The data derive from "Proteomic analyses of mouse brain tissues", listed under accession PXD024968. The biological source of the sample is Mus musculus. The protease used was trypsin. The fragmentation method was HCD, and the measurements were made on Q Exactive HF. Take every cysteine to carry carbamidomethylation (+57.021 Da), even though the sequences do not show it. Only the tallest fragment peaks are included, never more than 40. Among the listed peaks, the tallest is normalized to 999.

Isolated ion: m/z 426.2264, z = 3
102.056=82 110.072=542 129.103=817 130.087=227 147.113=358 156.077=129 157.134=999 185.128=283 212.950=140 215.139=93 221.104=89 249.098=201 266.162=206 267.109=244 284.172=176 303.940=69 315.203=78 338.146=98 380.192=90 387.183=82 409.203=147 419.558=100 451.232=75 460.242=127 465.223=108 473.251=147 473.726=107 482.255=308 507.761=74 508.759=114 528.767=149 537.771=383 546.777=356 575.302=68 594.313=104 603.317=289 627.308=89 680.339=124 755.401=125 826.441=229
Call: ALEHAKDEVHK
Est. probability: 0.99
Molecular formula: C55H89N17O18
Mass error: +0.2 ppm
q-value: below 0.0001
Protein match: Fibronectin type III and SPRY domain-containing protein 2 (Fsd2, Q8BZ52)
Protein positions: 175-185
Organism: Mus musculus
Precursor neutral mass: 1275.657 Da
Identified fragments: [(102.056, "immonium E"), (110.072, "immonium H"), (129.103, "y1-H2O"), (130.087, "y1-NH3"), (147.113, "y1"), (157.134, "a2"), (185.128, "b2"), (249.098, "int EH-H2O"), (266.162, "y2-H2O"), (267.109, "int EH"), (284.172, "y2"), (338.146, "int EHA"), (380.192, "int LEH"), (451.232, "b4"), (473.251, "y8-H2O^2+"), (482.255, "y8^2+"), (537.771, "y9-H2O^2+"), (546.777, "y9^2+"), (594.313, "y10-H2O^2+"), (603.317, "y10^2+"), (627.308, "y5"), (755.401, "y6"), (826.441, "y7")]